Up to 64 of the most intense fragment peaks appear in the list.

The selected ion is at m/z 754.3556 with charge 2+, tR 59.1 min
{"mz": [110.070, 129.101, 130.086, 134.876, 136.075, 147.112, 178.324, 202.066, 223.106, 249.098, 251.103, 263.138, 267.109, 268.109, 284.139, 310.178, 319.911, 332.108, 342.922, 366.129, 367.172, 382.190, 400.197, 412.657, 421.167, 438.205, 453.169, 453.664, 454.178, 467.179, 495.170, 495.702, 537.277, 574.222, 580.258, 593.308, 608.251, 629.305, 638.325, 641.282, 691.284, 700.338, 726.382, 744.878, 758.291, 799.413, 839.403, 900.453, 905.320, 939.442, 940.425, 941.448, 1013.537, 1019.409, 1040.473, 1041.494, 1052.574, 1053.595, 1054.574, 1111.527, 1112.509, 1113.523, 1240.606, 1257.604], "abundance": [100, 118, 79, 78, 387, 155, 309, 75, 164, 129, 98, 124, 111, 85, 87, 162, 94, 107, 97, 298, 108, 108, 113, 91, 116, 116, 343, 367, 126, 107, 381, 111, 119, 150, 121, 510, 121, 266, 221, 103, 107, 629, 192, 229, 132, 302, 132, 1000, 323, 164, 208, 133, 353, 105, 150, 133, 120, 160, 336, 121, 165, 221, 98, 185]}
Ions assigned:
263.138 → y(2) +PF
400.197 → y(3) +H
629.305 → y(5) +TQ
700.338 → y(6) +A
799.413 → y(7) +V
900.453 → y(8) +T
1013.537 → y(9) +I
1257.604 → y(11) +DE
251.103 → b(2) +YS
366.129 → b(3) +D
495.170 → b(4) +E
608.251 → b(5) +I
691.284 → b(6)-H2O
223.106 → a(2)
467.179 → a(4)
580.258 → a(5)
332.108 → SDE internal
367.172 → TQH internal
438.205 → ATQH internal
110.070 → imm. H
136.075 → imm. Y
Leading candidate: YSDEITVATQHPF
How sure: 99%
Modified residues: none
Calculated mass: 1506.6991 Da
Precursor mass error: -1.6 ppm
Matched intensity: 42%
Precursor neutral mass: 1506.697 Da
Order not fixed by the main ion series: Y1-S2, T9-Q10, P12-F13

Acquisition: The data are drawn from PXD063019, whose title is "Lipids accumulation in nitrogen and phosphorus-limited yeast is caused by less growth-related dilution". Species listed for the study: Yarrowia lipolytica and Rhodotorula toruloides. Sample conditions: strain: IFO0880; material: cells; method: label-free data-dependent acquisition, Orbitrap Fusion Lumos. Protein cleavage by trypsin. The fragments were produced by HCD.